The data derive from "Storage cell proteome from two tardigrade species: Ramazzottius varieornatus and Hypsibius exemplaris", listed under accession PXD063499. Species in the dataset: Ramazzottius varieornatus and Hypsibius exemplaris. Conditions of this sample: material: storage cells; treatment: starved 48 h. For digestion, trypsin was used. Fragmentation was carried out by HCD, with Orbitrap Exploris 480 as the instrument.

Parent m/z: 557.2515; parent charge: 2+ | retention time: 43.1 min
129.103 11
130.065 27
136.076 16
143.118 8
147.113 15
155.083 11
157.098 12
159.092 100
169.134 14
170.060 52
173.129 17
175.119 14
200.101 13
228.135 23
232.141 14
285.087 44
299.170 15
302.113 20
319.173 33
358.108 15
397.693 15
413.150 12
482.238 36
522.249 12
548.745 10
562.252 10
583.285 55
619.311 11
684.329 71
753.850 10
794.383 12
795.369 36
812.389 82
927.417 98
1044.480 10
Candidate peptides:
- WDQTTYSGR (0.99)
PTMs: none
Elemental formula: C48H68N14O17
Calculated monoisotopic mass: 1112.4887 Da
Mass error: -0.2 ppm
Bonds covered: 8 of 8
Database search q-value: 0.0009
Protein match: Sidoreflexin (RvY_00690, A0A1D1UJW1)
Residues whose order the peaks leave open: none
Fragment ions:
imm. Y 136.076
imm. W 159.092
y1 175.119
y2 232.141
b2 302.113
y3 319.173
y7-H2O 2+ 397.693
b3-NH3 413.150
y4 482.238
precursor-NH3 2+ 548.745
y5 583.285
y6 684.329
y7-H2O 794.383
y7-NH3 795.369
y7 812.389
y8 927.417